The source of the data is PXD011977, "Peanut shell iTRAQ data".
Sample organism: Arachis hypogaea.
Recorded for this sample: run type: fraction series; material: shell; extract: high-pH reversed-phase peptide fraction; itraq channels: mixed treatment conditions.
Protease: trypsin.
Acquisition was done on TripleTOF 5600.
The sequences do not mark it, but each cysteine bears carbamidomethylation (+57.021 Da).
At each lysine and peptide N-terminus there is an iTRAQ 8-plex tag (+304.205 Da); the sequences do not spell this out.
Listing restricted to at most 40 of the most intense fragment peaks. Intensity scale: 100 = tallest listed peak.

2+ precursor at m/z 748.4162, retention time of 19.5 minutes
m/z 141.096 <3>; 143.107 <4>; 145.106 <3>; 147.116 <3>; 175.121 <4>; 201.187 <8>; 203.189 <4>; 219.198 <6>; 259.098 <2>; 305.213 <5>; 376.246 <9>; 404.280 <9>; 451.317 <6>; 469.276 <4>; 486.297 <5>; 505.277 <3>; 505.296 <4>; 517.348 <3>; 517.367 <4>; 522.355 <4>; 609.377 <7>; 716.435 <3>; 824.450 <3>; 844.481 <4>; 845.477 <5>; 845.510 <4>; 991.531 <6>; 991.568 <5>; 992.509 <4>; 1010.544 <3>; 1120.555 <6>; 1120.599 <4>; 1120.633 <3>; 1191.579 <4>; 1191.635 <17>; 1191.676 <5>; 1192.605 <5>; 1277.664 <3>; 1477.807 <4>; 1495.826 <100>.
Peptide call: AEFTASVPLTR
Confidence: very strong, 99%
Chemical formula: C60[13C]7H110N17[15N]O20 | Precursor mass error: -11.4 ppm | Bond coverage: 6 of 10 | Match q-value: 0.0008 | Neutral mass: 1494.818 Da | Order not shown by the fragments: T4-A5, S6-V7, P8-T10
Assigned peaks:
m/z 141.096 <3> <?>; 143.107 <4> <?>; 145.106 <3> <?>; 147.116 <3> <?>; 175.121 <4> <y1>; 201.187 <8> <?>; 203.189 <4> <?>; 219.198 <6> <?>; 259.098 <2> <?>; 305.213 <5> <intact tag>; 376.246 <9> <b1>; 404.280 <9> <?>; 451.317 <6> <?>; 469.276 <4> <y4-NH3>; 486.297 <5> <y4>; 505.277 <3> <?>; 505.296 <4> <b2>; 517.348 <3> <?>; 517.367 <4> <?>; 522.355 <4> <?>; 609.377 <7> <?>; 716.435 <3> <?>; 824.450 <3> <b5>; 844.481 <4> <y8>; 845.477 <5> <?>; 845.510 <4> <?>; 991.531 <6> <?>; 991.568 <5> <y9>; 992.509 <4> <?>; 1010.544 <3> <b7>; 1120.555 <6> <?>; 1120.599 <4> <y10>; 1120.633 <3> <?>; 1191.579 <4> <?>; 1191.635 <17> <?>; 1191.676 <5> <?>; 1192.605 <5> <?>; 1277.664 <3> <?>; 1477.807 <4> <?>; 1495.826 <100> <?>.